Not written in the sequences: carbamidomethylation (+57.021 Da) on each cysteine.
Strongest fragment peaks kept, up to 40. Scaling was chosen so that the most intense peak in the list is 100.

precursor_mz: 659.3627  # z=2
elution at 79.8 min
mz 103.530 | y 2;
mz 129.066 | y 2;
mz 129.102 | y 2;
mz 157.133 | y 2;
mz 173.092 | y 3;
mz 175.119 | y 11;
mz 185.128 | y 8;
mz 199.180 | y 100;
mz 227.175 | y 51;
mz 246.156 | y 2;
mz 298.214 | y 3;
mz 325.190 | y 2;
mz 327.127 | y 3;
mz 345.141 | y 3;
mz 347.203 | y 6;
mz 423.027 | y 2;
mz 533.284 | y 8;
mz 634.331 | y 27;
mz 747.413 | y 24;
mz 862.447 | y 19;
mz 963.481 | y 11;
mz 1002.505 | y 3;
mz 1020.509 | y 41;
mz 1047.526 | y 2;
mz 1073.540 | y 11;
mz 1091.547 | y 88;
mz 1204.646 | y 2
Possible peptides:
- LLAGTDITWTAR (prob. 99%)
Formula: C59H96N16O18 | Mass error: +1.5 ppm | Explained intensity: 96% | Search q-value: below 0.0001
Fragment annotation: 129.07 [AG internal]; 157.13 [LA-CO internal]; 173.09 [TA internal]; 175.12 [y1+]; 185.13 [LA internal]; 199.18 [a2+]; 227.18 [b2+]; 246.16 [y2+]; 298.21 [b3+]; 345.14 [AGTD internal]; 347.20 [y3+]; 533.28 [y4+]; 634.33 [y5+]; 747.41 [y6+]; 862.45 [y7+]; 963.48 [y8+]; 1002.51 [y9-H2O+]; 1020.51 [y9+]; 1073.54 [y10-H2O+]; 1091.55 [y10+]

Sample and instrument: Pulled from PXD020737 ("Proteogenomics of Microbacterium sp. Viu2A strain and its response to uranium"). The sample under study is from Microbacterium sp. Recorded for this sample: strain: Viu2A. The peptides result from digestion with trypsin. The spectra were recorded on Q Exactive HF.